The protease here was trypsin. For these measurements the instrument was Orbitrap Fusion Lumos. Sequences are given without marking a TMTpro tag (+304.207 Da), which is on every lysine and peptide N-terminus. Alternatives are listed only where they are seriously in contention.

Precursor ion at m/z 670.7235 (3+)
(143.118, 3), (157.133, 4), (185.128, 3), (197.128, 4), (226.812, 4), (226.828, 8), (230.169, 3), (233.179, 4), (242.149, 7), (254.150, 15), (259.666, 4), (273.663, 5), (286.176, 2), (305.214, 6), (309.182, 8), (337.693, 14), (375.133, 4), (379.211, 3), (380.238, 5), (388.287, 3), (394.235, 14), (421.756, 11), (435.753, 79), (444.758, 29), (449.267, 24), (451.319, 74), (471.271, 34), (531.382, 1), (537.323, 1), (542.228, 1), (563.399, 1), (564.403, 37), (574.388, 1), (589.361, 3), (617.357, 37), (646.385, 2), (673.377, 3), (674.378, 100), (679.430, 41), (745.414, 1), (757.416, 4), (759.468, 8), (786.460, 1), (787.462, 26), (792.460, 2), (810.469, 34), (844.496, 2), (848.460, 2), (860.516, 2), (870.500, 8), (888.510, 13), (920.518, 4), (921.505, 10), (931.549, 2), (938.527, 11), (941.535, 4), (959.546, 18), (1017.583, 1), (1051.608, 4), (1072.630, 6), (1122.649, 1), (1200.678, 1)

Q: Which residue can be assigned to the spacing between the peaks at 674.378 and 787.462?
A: Subtraction gives 113.084, which matches the residue mass of leucine or isoleucine (L/I) (113.084).

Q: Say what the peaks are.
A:
mz,ion
451.319,y1 +K
564.403,y2 +I
679.430,y3 +D
810.469,y4 +M
938.527,y5 +Q
1051.608,y6 +L
1122.649,y7 +A
449.267,b2 +GS
617.357,b4 +PA
674.378,b5 +G
787.462,b6 +I
888.510,b7 +T
959.546,b8 +A
1072.630,b9 +L
1200.678,b10 +Q
792.460,y4-H2O
920.518,y5-H2O
921.505,y5-NH3
870.500,b7-H2O
941.535,b8-H2O
589.361,a4
646.385,a5
759.468,a6
860.516,a7
931.549,a8
157.133,int(AL-CO)
185.128,int(AL)
242.149,int(LQ)
286.176,int(ITA)
375.133,int(QMD)
305.214,tag ion

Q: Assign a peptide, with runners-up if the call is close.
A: GSPAGITALQMDIK
Match confidence: firm
Other contenders: n/a

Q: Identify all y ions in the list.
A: y1, y2, y3, y4, y5, y6 and y7.

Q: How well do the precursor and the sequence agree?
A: Computed m/z 670.7232, giving +0.5 ppm error.

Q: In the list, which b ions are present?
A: b2, b4, b5, b6, b7, b8, b9 and b10.